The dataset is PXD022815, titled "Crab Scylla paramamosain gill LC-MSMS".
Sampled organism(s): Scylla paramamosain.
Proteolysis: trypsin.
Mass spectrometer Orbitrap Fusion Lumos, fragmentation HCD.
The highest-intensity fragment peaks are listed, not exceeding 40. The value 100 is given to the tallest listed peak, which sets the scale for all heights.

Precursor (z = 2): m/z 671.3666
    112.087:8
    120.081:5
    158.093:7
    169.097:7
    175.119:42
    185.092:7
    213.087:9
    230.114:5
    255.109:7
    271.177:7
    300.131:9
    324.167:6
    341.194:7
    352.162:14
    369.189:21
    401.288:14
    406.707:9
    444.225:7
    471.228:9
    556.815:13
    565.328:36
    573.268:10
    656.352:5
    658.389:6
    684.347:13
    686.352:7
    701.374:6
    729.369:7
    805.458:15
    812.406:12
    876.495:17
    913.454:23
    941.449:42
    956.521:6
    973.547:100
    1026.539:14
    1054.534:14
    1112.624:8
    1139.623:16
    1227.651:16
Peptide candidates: {"PDRPAFQELIR": "99%"}
PTMs: none | Calculated mass: 1340.7201 Da | Explained intensity: 91% | Bonds covered: 9 of 10 | Specificity: one end was not made by the enzyme
Identified fragments: y8 973.547 | b8 941.449 | y1 175.119 | y9^2 565.328 | a8 913.454 | b3 369.189 | y7 876.495 | y10-NH3 1227.651 | y6 805.458 | a9 1026.539 | y3 401.288 | b9 1054.534 | b3-NH3 352.162 | b6 684.347 | y9-NH3^2 556.815 | b7 812.406 | int. PAFQE 573.268 | b7^2 406.707 | b2 213.087 | b8^2 471.228 | y9-NH3 1112.624 | imm(R-NH3) 112.087 | y2-NH3 271.177 | a2 185.092 | int. PAFQEL 686.352 | a3 341.194 | y1-NH3 158.093 | int. PA 169.097 | int. PAFQ 444.225 | y5 658.389 | y8-NH3 956.521 | imm(F) 120.081 | a6 656.352